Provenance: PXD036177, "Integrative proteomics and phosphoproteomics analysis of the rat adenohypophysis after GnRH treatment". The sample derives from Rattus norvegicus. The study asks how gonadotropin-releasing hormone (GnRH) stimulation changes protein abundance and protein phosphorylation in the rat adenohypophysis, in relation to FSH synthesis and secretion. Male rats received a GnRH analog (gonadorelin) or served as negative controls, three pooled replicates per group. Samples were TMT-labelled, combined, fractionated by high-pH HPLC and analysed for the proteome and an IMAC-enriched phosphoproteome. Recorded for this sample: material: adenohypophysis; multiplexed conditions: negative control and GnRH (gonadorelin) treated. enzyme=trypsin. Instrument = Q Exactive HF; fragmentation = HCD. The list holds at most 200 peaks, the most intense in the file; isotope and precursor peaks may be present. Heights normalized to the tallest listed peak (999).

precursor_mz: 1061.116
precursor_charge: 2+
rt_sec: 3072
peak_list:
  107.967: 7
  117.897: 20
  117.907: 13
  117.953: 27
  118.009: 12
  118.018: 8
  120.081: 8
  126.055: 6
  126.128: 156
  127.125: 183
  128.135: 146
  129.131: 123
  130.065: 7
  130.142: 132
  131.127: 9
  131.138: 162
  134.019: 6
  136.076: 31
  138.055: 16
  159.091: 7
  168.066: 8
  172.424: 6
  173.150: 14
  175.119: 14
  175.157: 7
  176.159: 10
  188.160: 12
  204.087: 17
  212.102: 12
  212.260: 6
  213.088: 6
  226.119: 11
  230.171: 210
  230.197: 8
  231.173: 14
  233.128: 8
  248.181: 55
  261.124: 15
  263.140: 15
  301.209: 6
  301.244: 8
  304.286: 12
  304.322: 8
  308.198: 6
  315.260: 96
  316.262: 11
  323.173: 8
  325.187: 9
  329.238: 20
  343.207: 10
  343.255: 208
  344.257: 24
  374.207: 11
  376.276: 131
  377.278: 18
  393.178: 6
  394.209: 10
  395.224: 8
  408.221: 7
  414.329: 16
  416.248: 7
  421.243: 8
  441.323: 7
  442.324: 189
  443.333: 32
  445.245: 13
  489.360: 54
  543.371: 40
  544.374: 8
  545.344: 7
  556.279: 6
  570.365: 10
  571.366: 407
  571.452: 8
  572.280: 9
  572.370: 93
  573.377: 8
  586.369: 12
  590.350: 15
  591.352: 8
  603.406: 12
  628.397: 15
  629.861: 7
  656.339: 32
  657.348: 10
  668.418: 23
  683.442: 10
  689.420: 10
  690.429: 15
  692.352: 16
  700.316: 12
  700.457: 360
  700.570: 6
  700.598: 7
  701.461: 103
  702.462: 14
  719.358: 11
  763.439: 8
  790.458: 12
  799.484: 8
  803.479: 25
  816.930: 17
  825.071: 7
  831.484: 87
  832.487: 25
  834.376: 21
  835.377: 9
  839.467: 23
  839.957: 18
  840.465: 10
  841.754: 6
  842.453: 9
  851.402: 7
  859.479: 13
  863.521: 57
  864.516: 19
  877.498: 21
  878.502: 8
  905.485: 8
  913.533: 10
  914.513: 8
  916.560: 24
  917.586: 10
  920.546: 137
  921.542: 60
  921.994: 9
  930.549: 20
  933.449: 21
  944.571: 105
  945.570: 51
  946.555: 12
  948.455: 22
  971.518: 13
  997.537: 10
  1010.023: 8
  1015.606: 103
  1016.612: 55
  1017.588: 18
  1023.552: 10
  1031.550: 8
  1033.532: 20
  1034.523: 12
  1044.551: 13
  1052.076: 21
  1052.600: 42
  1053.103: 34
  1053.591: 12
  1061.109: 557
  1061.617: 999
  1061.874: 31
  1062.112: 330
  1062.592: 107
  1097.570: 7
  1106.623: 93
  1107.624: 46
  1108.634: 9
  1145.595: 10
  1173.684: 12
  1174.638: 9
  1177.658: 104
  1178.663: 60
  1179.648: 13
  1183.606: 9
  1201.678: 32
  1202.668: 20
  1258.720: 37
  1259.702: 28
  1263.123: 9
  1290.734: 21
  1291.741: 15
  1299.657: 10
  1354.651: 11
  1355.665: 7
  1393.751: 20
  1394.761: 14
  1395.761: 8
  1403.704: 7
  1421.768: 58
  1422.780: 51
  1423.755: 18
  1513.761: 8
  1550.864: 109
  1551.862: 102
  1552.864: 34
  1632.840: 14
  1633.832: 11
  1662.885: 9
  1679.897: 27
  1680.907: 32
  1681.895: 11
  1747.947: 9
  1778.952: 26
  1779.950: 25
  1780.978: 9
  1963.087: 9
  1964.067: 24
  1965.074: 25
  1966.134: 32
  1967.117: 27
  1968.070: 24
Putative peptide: [TMT6plex]-IVEPYIAWGYPNLK[TMT6plex] [secure, 99%]
PTMs: a TMT 6/10/11-plex tag on the N-terminus and a TMT 6/10/11-plex tag on K14
Formula: C98[13C]8H159N19[15N]2O24
Calculated mass: 2120.2076 Da
Explained intensity: 79%
Backbone bonds with an ion: 13 of 13
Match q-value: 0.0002
Observed mass: 2120.217 Da
Order not shown by the fragments: none
Peak labels: {"126.13": "reporter ion", "127.13": "reporter ion", "128.14": "reporter ion", "129.13": "reporter ion", "130.14": "reporter ion", "131.14": "reporter ion", "136.08": "imm(Y)", "159.09": "imm(W)", "212.10": "internal PN", "230.17": "cleaved tag", "231.17": "cleaved tag M+1", "233.13": "internal PY-CO", "261.12": "internal PY", "315.26": "a1", "316.26": "a1 M+1", "325.19": "internal PNL", "343.26": "b1", "344.26": "b1 M+1", "374.21": "internal PYI", "376.28": "y1", "377.28": "y1 M+1", "414.33": "a2", "442.32": "b2", "445.25": "internal PYIA", "489.36": "y2", "543.37": "a3", "544.37": "a3 M+1", "571.37": "b3", "572.37": "b3 M+1", "573.38": "b3 M+2", "603.41": "y3", "668.42": "b4", "700.46": "y4", "701.46": "y4 M+1", "702.46": "y4 M+2", "831.48": "b5", "832.49": "b5 M+1", "863.52": "y5", "920.55": "y6", "921.54": "y6 M+1", "944.57": "b6", "945.57": "b6 M+1", "1015.61": "b7", "1016.61": "b7 M+1", "1052.60": "precursor-NH3++", "1053.10": "precursor-NH3++ M+1", "1061.11": "precursor++", "1061.62": "precursor++ M+1", "1062.11": "precursor++ M+2", "1106.62": "y7", "1107.62": "y7 M+1", "1108.63": "y7 M+2", "1173.68": "a8", "1177.66": "y8", "1178.66": "y8 M+1", "1201.68": "b8", "1258.72": "b9", "1290.73": "y9", "1291.74": "y9 M+1", "1421.77": "b10", "1422.78": "b10 M+1", "1550.86": "y11", "1551.86": "y11 M+1", "1552.86": "y11 M+2", "1662.89": "y12-NH3", "1679.90": "y12", "1680.91": "y12 M+1", "1778.95": "y13", "1779.95": "y13 M+1"}